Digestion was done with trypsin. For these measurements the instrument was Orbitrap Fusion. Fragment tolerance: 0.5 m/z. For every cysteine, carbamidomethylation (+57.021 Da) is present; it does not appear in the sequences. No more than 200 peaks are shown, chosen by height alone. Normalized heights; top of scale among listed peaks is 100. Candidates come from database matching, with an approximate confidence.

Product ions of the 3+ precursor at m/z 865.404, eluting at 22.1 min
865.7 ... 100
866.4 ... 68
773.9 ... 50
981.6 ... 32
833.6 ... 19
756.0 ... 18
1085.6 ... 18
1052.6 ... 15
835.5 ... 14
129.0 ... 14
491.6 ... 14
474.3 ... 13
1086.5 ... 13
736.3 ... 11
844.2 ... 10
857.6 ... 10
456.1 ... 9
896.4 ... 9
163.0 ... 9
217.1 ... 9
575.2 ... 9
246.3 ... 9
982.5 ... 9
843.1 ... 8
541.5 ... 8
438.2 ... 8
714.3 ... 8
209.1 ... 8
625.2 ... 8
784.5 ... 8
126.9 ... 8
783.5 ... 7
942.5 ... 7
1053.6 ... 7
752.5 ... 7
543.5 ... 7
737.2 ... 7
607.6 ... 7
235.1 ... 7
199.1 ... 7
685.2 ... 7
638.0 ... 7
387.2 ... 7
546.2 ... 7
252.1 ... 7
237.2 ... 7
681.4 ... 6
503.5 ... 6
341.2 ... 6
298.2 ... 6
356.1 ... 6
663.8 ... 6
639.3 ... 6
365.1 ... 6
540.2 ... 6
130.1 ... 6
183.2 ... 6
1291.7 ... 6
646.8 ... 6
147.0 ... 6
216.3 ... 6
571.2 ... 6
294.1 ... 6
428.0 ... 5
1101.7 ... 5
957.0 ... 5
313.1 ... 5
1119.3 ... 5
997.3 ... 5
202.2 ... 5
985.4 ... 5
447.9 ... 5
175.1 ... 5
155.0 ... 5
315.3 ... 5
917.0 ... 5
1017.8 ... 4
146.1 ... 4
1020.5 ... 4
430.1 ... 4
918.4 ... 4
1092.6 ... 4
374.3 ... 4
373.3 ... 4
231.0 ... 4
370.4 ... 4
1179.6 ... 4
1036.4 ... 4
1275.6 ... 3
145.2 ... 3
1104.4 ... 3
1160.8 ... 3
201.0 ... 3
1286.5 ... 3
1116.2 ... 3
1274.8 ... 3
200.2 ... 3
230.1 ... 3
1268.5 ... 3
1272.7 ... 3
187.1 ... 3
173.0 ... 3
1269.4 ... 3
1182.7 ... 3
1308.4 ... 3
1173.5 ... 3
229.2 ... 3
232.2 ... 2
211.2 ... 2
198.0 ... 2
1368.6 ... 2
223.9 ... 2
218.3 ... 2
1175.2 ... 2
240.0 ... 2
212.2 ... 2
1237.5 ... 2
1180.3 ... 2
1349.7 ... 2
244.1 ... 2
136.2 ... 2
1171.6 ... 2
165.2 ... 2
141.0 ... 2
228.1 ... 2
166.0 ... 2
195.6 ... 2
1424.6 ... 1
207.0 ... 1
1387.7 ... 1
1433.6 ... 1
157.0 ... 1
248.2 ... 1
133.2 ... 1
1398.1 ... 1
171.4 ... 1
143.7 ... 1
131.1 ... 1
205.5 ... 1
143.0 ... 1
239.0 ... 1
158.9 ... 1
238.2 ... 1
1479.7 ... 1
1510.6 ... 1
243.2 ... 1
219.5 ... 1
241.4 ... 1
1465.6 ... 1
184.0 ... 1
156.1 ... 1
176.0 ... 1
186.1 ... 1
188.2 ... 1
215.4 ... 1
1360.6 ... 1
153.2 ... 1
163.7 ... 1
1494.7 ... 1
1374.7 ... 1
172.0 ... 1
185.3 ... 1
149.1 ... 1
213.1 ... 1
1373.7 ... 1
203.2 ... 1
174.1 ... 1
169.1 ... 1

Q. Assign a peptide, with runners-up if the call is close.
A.
  EADASKPSQADADQQAPTAHAEEVK, probability 99%

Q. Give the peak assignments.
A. 183.2 b2-H2O | 229.2 y2-NH3 | 246.3 y2 | 298.2 b3-H2O | 387.2 b4 | 474.3 b5 | 575.2 y5 | 681.4 b7-H2O | 783.5 y7 | 981.6 y9 | 982.5 y9 isotope | 997.3 y19²⁺ | 1052.6 y10 | 1053.6 y10 isotope | 1101.7 b22-H2O²⁺ | 1171.6 b12 | 1175.2 b23²⁺ | 1291.7 y12-NH3

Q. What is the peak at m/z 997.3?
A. m/z: 997.3 | Ion: y19²⁺ | Description: the last 19 residues (PSQADADQQAPTAHAEEVK), charge 2+

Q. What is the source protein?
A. Putative proline/betaine transporter (MSMEI_1441, I7G5Q6), residues 23 to 47; it is shared, with other genes numbering 1.

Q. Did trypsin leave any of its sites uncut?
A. There are none.

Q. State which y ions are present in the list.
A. y2, y5, y7, y9, y10 and y19.